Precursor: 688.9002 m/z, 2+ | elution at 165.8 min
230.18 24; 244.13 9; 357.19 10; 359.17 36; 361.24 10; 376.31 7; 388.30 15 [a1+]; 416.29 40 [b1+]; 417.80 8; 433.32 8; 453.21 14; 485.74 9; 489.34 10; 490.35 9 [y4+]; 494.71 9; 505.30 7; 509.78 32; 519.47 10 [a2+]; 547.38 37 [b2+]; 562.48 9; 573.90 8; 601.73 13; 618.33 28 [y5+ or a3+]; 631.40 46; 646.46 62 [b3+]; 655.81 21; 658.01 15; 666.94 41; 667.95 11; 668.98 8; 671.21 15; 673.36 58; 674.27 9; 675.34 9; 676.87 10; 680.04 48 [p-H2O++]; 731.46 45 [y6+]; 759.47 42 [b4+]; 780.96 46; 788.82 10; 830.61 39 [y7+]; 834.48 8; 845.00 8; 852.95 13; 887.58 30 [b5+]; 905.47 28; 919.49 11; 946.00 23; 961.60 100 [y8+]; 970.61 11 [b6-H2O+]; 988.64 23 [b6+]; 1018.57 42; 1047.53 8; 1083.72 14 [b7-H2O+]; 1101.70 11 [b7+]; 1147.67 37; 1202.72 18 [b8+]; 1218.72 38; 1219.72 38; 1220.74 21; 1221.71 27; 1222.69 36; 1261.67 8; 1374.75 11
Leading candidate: (tmt)-WMVIQTLTR
Assignment confidence: 99%
Other possibilities: none close
Modified residues: a TMT 6/10/11-plex tag on the N-terminus | Elemental formula: C60[13C]4H106N15[15N]O15S | Error: +0.7 ppm | Matched intensity: 40% | Cleavages seen: 8 of 8 | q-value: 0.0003

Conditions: The sample under study is from Homo sapiens. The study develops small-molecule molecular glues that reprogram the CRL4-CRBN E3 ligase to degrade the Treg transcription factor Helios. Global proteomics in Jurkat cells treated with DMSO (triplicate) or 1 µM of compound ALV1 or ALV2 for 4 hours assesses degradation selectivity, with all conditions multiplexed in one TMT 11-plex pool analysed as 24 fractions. Protein digestion was performed with trypsin. Mass spectrometer Orbitrap Fusion Lumos, fragmentation CID. Fragments were measured at unit resolution, so match them within 0.5 m/z.